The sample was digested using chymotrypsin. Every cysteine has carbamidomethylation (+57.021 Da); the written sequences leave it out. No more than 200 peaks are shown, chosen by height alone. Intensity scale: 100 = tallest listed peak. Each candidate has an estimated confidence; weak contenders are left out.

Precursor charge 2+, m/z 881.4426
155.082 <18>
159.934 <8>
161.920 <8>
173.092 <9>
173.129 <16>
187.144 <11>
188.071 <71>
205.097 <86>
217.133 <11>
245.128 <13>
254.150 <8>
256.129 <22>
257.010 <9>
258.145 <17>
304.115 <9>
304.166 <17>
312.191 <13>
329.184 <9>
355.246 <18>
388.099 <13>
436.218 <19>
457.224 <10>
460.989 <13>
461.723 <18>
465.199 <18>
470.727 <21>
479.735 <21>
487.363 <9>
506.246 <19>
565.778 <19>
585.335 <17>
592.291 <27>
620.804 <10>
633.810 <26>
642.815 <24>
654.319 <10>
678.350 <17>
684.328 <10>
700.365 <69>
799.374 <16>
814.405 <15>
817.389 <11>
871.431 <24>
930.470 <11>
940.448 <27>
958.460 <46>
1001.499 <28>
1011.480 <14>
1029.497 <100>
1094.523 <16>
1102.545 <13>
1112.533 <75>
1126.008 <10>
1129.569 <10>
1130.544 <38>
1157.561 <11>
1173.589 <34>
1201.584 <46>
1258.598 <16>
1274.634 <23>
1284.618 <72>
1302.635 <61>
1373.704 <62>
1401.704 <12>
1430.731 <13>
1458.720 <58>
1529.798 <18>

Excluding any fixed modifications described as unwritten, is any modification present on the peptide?
Modifications to report: none.

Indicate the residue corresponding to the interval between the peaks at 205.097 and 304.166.
Here the gap is 99.069, a match for valine (V) with its residue mass of 99.068.

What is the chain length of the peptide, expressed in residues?
17 amino acid residues.

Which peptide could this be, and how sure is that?
RVVTEDNGSATATVGVW (high, 99%)

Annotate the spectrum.
m/z 155.082: int(AT-H2O)
m/z 173.092: int(AT)
m/z 205.097: y(1)
m/z 258.145: int(TVG)
m/z 304.166: y(2)
m/z 329.184: int(ATVG)
m/z 355.246: b(3)
m/z 436.218: b(8)^2
m/z 470.727: b(9)-H2O^2
m/z 479.735: b(9)^2
m/z 506.246: b(10)-H2O^2
m/z 565.778: b(11)^2
m/z 585.335: b(5)
m/z 592.291: b(12)-H2O^2
m/z 642.815: b(13)-H2O^2
m/z 700.365: b(6)
m/z 814.405: b(7)
m/z 871.431: b(8)
m/z 930.470: y(10)-H2O
m/z 940.448: b(9)-H2O
m/z 958.460: b(9)
m/z 1001.499: a(10)
m/z 1011.480: b(10)-H2O
m/z 1029.497: b(10)
m/z 1102.545: a(11)
m/z 1112.533: b(11)-H2O
m/z 1130.544: b(11)
m/z 1173.589: a(12)
m/z 1201.584: b(12)
m/z 1274.634: a(13)
m/z 1284.618: b(13)-H2O
m/z 1302.635: b(13)
m/z 1373.704: a(14)
m/z 1401.704: b(14)
m/z 1430.731: a(15)
m/z 1458.720: b(15)

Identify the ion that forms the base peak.
The peak at m/z 1029.497 is assigned to b(10), which represents the first 10 residues (RVVTEDNGSA), charge 1+.

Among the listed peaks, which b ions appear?
b3, b5, b6, b7, b8, b9, b10, b11, b12, b13, b14 and b15.

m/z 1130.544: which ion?
The peak at m/z 1130.544 is b(11): the first 11 residues (RVVTEDNGSAT), charge 1+.